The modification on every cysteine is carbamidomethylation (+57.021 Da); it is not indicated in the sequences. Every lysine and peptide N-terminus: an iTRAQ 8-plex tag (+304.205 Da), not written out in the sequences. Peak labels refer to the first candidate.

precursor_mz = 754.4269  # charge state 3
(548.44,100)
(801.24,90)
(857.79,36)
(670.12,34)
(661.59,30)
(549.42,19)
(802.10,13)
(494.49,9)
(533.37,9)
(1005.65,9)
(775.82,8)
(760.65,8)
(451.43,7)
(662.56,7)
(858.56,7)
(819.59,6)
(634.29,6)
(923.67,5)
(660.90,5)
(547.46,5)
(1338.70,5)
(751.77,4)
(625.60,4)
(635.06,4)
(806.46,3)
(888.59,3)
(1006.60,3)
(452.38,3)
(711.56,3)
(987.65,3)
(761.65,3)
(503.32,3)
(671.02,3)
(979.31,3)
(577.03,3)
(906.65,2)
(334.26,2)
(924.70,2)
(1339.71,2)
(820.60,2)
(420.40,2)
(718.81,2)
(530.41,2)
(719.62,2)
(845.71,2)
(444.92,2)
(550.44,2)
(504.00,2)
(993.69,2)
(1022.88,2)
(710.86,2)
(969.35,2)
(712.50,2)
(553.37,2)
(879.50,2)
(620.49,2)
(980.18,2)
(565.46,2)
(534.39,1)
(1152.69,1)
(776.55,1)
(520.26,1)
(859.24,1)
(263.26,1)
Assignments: y1 +K 451.43, y2 +P 548.44, y3 +L 661.59, y4 +V 760.65, y5 +Y 923.67, b1 +D 420.40, b2 +I 533.37, b10 1338.70, b10++ 670.12, b12++ +YV 801.24, b13++ +L 857.79, y2-H2O 530.41, b10-H2O++ 660.90, b2 iso1 534.39, y2 iso1 549.42, y3 iso1 662.56, y4 iso1 761.65, y5 iso1 924.70, b10 iso1 1339.71
Peptide call: DISEASVFNAYVLPK
Probability: 99%
Not ruled out: -
Modified residues: only the fixed ones
Bonds covered: 7 of 14
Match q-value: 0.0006
Protein: 40S ribosomal protein S26 (rCG_64115, A6J2G7)
Neutral mass: 2260.259 Da
Residues the ladder does not order: S3-A10

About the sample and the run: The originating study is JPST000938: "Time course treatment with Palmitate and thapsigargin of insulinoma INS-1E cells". The origin of the sample is Rattus rattus. Digestion protease: trypsin. The spectra come from LTQ Orbitrap Velos, and fragmentation was by CID. Fragments were measured at unit resolution, so match them within 0.5 m/z.